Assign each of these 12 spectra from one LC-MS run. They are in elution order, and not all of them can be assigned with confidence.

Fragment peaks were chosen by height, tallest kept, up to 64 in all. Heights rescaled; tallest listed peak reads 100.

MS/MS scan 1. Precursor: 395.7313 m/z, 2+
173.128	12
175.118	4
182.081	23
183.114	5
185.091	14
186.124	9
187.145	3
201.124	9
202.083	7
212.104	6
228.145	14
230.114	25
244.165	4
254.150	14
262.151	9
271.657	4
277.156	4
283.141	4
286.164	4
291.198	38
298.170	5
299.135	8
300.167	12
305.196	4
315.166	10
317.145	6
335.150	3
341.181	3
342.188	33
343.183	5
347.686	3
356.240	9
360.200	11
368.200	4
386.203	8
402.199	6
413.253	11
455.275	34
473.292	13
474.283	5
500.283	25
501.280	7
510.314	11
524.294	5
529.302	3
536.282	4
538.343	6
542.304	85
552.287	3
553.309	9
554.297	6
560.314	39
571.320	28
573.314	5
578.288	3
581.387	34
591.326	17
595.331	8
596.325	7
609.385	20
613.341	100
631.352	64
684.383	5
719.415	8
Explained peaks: 182.081: y(1), 591.326: y(5), 719.415: y(6), 356.240: b(3), 510.314: b(5), 609.385: b(6), 305.196: b(6)++, 183.114: b(2)-NH3, 581.387: a(6)
Best hit: AKRPGVY - favoured
Measured neutral mass: 789.448 Da

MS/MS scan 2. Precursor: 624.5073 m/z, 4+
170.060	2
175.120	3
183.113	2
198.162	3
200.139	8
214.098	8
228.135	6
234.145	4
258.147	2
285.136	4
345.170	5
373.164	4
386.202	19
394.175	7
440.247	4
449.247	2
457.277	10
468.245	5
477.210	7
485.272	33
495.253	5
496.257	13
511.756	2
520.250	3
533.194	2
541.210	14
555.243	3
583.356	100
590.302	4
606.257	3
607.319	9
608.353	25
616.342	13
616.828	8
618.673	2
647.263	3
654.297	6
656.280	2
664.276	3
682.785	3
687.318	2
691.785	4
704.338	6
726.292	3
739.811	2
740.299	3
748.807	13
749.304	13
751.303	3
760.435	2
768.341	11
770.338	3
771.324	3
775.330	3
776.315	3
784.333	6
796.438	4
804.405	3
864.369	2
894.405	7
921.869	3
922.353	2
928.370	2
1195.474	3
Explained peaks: 234.145: y(2), 394.175: y(3), 541.210: y(4), 654.297: y(5), 768.341: y(6), 928.370: y(7), 373.164: b(2), 533.194: b(3), 776.315: b(5), 656.280: b(10)++, 691.785: b(11)++, 748.807: b(12)++, 784.333: b(13)++, 477.210: y(4)-CH4SO, 704.338: y(6)-CH4SO, 751.303: y(6)-NH3, 864.369: y(7)-CH4SO, 647.263: b(10)-H2O++, 682.785: b(11)-H2O++, 739.811: b(12)-H2O++, 740.299: b(12)-NH3++, 775.330: b(13)-H2O++, 345.170: a(2), 749.304: b(12)++ isotope
Best hit: WWC[+57.0215]KN[+0.9840]SHHSSANAC[+57.0215]NIM[+15.9949]C[+57.0215]SK - probable
Measured neutral mass: 2494.000 Da

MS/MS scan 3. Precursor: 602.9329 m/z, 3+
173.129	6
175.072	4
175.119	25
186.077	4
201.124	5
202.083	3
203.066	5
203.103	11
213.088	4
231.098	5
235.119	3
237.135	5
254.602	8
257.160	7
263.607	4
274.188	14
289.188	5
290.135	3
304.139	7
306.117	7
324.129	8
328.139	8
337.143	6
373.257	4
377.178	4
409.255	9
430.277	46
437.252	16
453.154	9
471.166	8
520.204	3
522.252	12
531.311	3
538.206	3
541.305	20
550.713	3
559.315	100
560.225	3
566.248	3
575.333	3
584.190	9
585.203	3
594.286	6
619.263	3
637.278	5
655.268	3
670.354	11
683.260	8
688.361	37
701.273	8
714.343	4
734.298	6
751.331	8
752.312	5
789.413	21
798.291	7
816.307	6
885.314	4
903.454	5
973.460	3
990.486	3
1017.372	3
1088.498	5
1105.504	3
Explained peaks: 175.119: y(1), 274.188: y(2), 373.257: y(3), 430.277: y(4), 559.315: y(5), 688.361: y(6), 789.413: y(7), 903.454: y(8), 990.486: y(9), 1105.504: y(10), 324.129: b(3), 471.166: b(4), 701.273: b(6), 816.307: b(7), 1017.372: b(9), 257.160: y(2)-NH3, 541.305: y(5)-H2O, 670.354: y(6)-H2O, 973.460: y(9)-NH3, 1088.498: y(10)-NH3, 594.286: y(11)-NH3++, 306.117: b(3)-H2O, 453.154: b(4)-H2O, 538.206: b(5)-CH4SO, 584.190: b(5)-H2O, 637.278: b(6)-CH4SO, 683.260: b(6)-H2O, 798.291: b(7)-H2O, 885.314: b(8)-H2O, 550.713: b(10)-H2O++, 175.072: internal DS-CO, 202.083: internal SN, 203.066: internal DS, 203.103: internal TE-CO, 213.088: internal TE-H2O, 231.098: internal TE
Best hit: EGHM[+15.9949]MVDSNTEEGVVR picked at isotope +1 - secure
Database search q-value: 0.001
Measured neutral mass: 1805.777 Da (M+1 peak)

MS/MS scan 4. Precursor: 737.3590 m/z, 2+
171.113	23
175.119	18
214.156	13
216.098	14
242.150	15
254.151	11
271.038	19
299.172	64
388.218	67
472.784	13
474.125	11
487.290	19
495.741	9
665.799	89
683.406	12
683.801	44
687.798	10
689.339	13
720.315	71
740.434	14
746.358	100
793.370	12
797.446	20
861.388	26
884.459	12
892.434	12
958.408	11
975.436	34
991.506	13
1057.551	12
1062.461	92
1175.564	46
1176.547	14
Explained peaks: 175.119: y(1), 689.339: y(6), 746.358: y(7), 861.388: y(8), 975.436: y(9), 1062.461: y(10), 1175.564: y(11), 171.113: b(2), 299.172: b(3), 958.408: y(9)-NH3, 214.156: internal IQ-CO, 242.150: internal IQ
Best hit: GIQISNN[+0.9840]GPC[+57.0215]LGSR - secure
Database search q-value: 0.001
Measured neutral mass: 1472.703 Da

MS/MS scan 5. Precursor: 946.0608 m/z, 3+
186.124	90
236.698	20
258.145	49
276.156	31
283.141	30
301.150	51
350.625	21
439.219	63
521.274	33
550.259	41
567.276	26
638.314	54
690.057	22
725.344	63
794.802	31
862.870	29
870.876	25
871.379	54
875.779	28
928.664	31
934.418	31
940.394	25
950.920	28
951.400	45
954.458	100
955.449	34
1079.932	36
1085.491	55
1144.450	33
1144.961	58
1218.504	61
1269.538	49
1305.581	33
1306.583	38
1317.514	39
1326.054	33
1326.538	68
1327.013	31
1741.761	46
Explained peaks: 276.156: y(2), 439.219: y(3), 567.276: y(4), 638.314: y(5), 725.344: y(6), 954.458: y(8), 1085.491: y(9), 1305.581: y(11), 1079.932: y(19)++, 1144.450: y(20)++, 186.124: b(2), 301.150: b(3), 794.802: b(15)++, 258.145: y(2)-H2O, 550.259: y(4)-NH3, 1317.514: y(23)-NH3++, 283.141: b(3)-H2O, 940.394: parent-NH3+++, 1144.961: y(20)++ isotope, 1306.583: y(11) isotope
Best hit: GKDTFEEEC[+57.0215]PGSATGYMTQSAQYEK plus a sodium ion in place of a proton (+21.982 Da), site not determined - probable
Measured neutral mass: 2835.161 Da

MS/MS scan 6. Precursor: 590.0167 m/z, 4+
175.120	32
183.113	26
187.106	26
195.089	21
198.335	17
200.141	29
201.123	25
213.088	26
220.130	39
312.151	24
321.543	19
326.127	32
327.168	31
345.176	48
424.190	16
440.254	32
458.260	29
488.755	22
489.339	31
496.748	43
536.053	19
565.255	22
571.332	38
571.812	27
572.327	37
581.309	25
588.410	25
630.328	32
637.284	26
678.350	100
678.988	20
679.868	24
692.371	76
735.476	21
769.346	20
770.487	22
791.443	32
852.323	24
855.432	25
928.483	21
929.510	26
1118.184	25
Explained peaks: 175.120: y(1), 692.371: y(6), 791.443: y(7), 678.350: y(12)++, 195.089: b(2), 852.323: b(8)-H2O, 565.255: internal PC[+57.0215]GLH
Best hit: GHPMAC[+57.0215]DTMPC[+57.0215]GLHVYSVAPR picked at isotope +1 - probable
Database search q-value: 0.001
Measured neutral mass: 2356.038 Da (M+1 peak)

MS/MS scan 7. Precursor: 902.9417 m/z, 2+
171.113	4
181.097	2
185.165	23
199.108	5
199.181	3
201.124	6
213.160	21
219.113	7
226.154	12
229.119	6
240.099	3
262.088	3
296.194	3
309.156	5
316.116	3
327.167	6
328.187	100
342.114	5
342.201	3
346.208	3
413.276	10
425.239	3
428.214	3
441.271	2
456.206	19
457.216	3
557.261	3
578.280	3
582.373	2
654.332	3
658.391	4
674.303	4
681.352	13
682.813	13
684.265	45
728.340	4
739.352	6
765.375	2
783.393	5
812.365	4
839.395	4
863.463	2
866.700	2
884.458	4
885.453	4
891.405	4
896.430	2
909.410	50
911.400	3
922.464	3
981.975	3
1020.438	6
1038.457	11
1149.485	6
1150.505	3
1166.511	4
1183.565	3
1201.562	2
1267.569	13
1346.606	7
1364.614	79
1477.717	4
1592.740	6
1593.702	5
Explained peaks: 342.114: y(2), 684.265: y(6), 812.365: y(7), 909.410: y(8), 1038.457: y(9), 1166.511: y(10), 1267.569: y(11), 1364.614: y(12), 682.813: y(12)++, 1477.717: y(13), 739.352: y(13)++, 1592.740: y(14), 213.160: b(2), 328.187: b(3), 441.271: b(4), 891.405: y(8)-H2O, 1020.438: y(9)-H2O, 1149.485: y(10)-NH3, 1346.606: y(12)-H2O, 674.303: y(12)-NH3++, 185.165: a(2), 413.276: a(4), 171.113: internal PT-CO, 181.097: internal PT-H2O, 199.108: internal PT, 201.124: internal LD-CO, 226.154: internal PK, 229.119: internal LD, 262.088: internal TC[+57.0215], 309.156: internal PTQ-H2O, 327.167: internal PTQ, 342.201: internal LDL, 456.206: internal PTQE, 681.352: internal PTQEPK
Best hit: VLDLPTQEPKPGSTC[+57.0215]Y - secure
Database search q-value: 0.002
Measured neutral mass: 1803.869 Da

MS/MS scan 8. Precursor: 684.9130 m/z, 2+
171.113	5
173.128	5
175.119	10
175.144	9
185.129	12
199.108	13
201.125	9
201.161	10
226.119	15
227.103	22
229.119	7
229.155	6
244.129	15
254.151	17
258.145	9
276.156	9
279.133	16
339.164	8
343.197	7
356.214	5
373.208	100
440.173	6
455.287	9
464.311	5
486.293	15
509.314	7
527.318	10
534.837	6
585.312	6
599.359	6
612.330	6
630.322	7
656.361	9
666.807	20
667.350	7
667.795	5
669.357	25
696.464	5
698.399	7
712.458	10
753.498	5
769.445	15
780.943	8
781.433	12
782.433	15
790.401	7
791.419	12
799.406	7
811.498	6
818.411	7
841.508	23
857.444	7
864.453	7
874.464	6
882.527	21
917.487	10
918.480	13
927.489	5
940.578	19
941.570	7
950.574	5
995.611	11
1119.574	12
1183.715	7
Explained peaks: 276.156: y(2), 373.208: y(3), 486.293: y(4), 712.458: y(6), 841.508: y(7), 940.578: y(8), 534.837: y(9)++, 185.129: b(2), 527.318: b(5), 656.361: b(6), 769.445: b(7), 882.527: b(8), 995.611: b(9), 258.145: y(2)-H2O, 509.314: b(5)-H2O, 343.197: internal DKV, 455.287: internal VELL
Best hit: ALDKVELLLPEK picked at isotope +1 - secure
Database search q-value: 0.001
Measured neutral mass: 1367.811 Da (M+1 peak)

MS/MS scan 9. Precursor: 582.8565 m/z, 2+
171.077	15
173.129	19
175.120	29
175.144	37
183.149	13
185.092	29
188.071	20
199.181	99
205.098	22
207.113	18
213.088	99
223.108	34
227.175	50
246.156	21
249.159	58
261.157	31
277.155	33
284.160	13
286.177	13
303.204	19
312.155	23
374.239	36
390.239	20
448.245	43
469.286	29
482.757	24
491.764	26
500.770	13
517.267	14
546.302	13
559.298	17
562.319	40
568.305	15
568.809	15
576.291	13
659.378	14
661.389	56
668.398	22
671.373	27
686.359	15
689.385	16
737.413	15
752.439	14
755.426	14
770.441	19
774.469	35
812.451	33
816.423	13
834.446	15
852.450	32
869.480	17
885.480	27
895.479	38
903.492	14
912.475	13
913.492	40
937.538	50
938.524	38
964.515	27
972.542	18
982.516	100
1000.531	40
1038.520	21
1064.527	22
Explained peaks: 261.157: y(2), 374.239: y(3), 562.319: y(5), 661.389: y(6), 774.469: y(7), 937.538: y(8), 227.175: b(2), 390.239: b(3), 199.181: a(2)
Best hit: LLYIVSTINK picked at isotope +1 - secure
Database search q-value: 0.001
Measured neutral mass: 1163.698 Da (M+1 peak)

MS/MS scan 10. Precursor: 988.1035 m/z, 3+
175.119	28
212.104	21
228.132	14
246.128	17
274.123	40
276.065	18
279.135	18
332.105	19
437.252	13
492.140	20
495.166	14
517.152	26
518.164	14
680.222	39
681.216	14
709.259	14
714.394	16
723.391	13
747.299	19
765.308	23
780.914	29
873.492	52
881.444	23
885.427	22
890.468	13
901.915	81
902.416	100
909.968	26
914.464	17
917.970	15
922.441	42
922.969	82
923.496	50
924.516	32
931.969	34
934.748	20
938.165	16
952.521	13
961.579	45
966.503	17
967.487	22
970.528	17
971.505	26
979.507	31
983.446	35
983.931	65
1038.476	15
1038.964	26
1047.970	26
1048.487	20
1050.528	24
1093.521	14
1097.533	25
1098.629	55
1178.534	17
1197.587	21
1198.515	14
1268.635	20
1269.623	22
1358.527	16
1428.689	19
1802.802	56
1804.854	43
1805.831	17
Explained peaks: 175.119: y(1), 922.441: y(7), 1050.528: y(8), 1197.587: y(9), 1268.635: y(10), 1802.802: y(14), 901.915: y(14)++, 983.446: y(15)++, 1178.534: y(18)++, 274.123: b(2), 1038.476: y(16)-H2O++, 1038.964: y(16)-NH3++, 246.128: a(2), 492.140: internal C[+57.0215]DTD, 902.416: y(14)++ isotope
Best hit: IC[+57.0215]DTDYVQYPNYC[+57.0215]AFKSQQC[+57.0215]LMR picked at isotope +2 - probable
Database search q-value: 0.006
Measured neutral mass: 2961.289 Da (M+2 peak)

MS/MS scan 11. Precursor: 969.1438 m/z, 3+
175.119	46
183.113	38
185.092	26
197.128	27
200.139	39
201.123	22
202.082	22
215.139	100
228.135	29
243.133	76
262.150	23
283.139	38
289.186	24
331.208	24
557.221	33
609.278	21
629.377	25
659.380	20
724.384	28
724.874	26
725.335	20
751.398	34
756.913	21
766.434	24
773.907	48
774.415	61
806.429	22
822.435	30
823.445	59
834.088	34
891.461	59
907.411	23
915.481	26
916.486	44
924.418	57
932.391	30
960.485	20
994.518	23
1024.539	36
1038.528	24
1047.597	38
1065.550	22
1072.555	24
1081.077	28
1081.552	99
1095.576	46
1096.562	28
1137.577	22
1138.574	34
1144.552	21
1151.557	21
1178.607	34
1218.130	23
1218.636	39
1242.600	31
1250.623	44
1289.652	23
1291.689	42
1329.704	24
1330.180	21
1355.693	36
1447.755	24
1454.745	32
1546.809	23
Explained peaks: 175.119: y(1), 331.208: y(3), 629.377: y(6), 766.434: y(7), 994.518: y(9), 1095.576: y(10), 1242.600: y(11), 1355.693: y(12), 1454.745: y(13), 915.481: y(16)++, 243.133: b(2), 1178.607: y(11)-CH4SO, 1291.689: y(12)-CH4SO, 215.139: a(2), 557.221: internal PSEQD
Best hit: ELYPSEQDLFDIVLM[+15.9949]TNNHAQVGVR picked at isotope +1 - favoured; else ELYPSEQ[+0.9840]DLFDIVLM[+15.9949]TNNHAQVGVR - outside chance
A deamidated peptide is hard to tell from a heavier isotope of the unmodified one.
Measured neutral mass: 2904.410 Da (M+1 peak)

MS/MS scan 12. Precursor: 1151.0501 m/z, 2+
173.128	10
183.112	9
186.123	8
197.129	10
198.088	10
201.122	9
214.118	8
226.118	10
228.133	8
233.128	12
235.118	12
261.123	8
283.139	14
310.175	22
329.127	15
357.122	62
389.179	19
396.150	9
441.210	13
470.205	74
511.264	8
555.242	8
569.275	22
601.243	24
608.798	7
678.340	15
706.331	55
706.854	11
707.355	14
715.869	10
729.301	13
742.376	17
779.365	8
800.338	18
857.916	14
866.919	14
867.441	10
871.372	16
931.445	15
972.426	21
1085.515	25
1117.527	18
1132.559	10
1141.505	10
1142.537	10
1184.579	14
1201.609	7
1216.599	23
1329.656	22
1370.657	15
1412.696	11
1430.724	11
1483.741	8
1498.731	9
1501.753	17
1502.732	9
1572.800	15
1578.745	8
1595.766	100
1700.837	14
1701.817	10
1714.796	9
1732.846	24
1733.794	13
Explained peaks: 310.175: y(2), 441.210: y(3), 601.243: y(4), 729.301: y(5), 800.338: y(6), 871.372: y(7), 972.426: y(8), 1085.515: y(9), 1184.579: y(10), 1370.657: y(11), 1498.731: y(12), 1595.766: y(13), 1732.846: y(14), 866.919: y(14)++, 357.122: b(4), 470.205: b(5), 569.275: b(6), 706.331: b(7), 931.445: b(9), 1117.527: b(10), 1216.599: b(11), 608.798: b(11)++, 1329.656: b(12), 1430.724: b(13), 715.869: b(13)++, 1501.753: b(14), 1572.800: b(15), 1700.837: b(16), 1578.745: y(13)-NH3, 1714.796: y(14)-H2O, 857.916: y(14)-H2O++, 1412.696: b(13)-H2O, 706.854: b(13)-H2O++, 707.355: b(13)-NH3++, 1483.741: b(14)-H2O, 742.376: b(14)-H2O++, 329.127: a(4), 678.340: a(7), 1142.537: parent-NH3++, 214.118: internal GGV, 226.118: internal PQ, 235.118: internal HP, 511.264: internal PQWV
Best hit: C[+39.9949]GGVLVHPQWVLTAAQC[+57.0215]MYK - favoured
Measured neutral mass: 2300.086 Da

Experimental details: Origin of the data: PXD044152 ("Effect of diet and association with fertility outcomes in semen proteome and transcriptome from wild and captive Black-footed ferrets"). Material from Mustela nigripes was analysed. Sample conditions: material: semen (pooled by diet group); method: C18 nanoLC 60 min, Orbitrap Exploris 480, data-dependent acquisition. The proteins were cleaved with trypsin.